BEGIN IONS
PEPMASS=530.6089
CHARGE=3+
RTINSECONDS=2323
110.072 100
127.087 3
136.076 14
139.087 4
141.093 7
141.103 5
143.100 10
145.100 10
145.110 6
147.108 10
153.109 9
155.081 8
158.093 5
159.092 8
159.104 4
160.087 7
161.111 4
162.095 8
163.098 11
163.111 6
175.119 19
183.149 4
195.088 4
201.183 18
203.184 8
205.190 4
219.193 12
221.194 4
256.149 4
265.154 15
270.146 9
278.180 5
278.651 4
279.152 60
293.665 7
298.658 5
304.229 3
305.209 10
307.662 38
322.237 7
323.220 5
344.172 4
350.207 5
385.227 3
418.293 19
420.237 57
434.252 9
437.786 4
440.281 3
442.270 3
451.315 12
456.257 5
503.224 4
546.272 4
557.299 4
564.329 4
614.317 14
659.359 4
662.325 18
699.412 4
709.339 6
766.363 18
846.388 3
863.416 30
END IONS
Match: [iTRAQ8plex]-DHGLPGYNAWR [near certain]
Modifications: an iTRAQ 8-plex tag on the N-terminus | Molecular formula: C65[13C]7H104N21[15N]O19 | Precursor error: -0.3 ppm | Share of listed intensity explained: 59% | Backbone bonds with an ion: 8 of 10 | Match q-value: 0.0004
Peak annotations:
Imm-H 110.072
int. PG-CO 127.087
Imm-Y 136.076
int. PG 155.081
y1-NH3 158.093
Imm-W 159.092
y1 175.119
int. HG 195.088
b2-H2O(2+) 270.146
b2(2+) 279.152
b3-H2O(2+) 298.658
cleaved tag 305.209
b3(2+) 307.662
y2-NH3 344.172
b1 420.237
int. PGYNA 503.224
y4 546.272
b2 557.299
b3 614.317
y5 709.339
y6 766.363
y7-NH3 846.388
y7 863.416

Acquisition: Material from Homo sapiens was analysed. Sample details: material: uterosacral ligament connective tissue. The protease here was trypsin. These spectra were measured on Q Exactive.